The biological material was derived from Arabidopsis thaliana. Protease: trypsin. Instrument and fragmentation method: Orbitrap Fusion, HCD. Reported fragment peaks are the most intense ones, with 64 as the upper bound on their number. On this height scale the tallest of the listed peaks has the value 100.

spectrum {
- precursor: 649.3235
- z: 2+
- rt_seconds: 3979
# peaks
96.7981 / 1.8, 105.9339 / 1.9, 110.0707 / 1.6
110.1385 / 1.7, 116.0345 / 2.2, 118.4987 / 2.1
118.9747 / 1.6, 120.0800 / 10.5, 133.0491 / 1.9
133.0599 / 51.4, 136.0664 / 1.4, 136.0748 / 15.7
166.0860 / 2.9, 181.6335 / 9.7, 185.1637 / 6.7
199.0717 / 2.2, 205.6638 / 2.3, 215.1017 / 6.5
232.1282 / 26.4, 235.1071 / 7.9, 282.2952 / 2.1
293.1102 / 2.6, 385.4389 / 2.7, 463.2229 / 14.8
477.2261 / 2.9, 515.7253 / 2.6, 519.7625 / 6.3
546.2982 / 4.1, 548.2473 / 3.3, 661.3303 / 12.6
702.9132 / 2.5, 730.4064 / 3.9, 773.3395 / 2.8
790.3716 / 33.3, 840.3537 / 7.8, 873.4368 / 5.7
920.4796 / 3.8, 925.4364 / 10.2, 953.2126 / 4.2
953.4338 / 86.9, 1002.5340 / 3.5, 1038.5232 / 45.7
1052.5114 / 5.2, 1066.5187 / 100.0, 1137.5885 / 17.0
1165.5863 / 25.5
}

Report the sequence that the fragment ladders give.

With m/z 649.3235 and charge 2+, the precursor has a neutral mass of 1296.632 Da.

b ions in order from the N-terminus, measured from a proton (1.007):
b? 546.2982: +545.2909 = a gap (residues unknown)
b? 661.3303: +115.0321 = D
b? 790.3716: +129.0413 = E
b? 953.4338: +163.0622 = Y
b? 1066.5187: +113.0849 = L/I
b? 1165.5863: +99.0676 = V
From the end of the b ladder to the whole peptide (MH+, less water): 114.04 = N

Partial sequence: <gap 545.2909>DEYLVN. L = Leu or Ile.

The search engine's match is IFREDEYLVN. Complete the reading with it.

IFRE accounts for the 545.2909 gap (calc. 545.296).
Its calculated mass is 1296.635 Da, and the precursor gives 1296.632.

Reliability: 99%
Peak assignments: 1066.5187 -> b8, 953.4338 -> b7, 133.0599 -> y1, 1038.5232 -> a8, 790.3716 -> b6, 232.1282 -> y2, 1165.5863 -> b9, 1137.5885 -> a9, 136.0748 -> immonium Y, 661.3303 -> b5, 120.0800 -> immonium F, 925.4364 -> a7, 215.1017 -> y2-NH3, 546.2982 -> b4, 548.2473 -> int(FRED), 477.2261 -> b7++, 773.3395 -> b6-NH3, 293.1102 -> int(EY), 116.0345 -> y1-NH3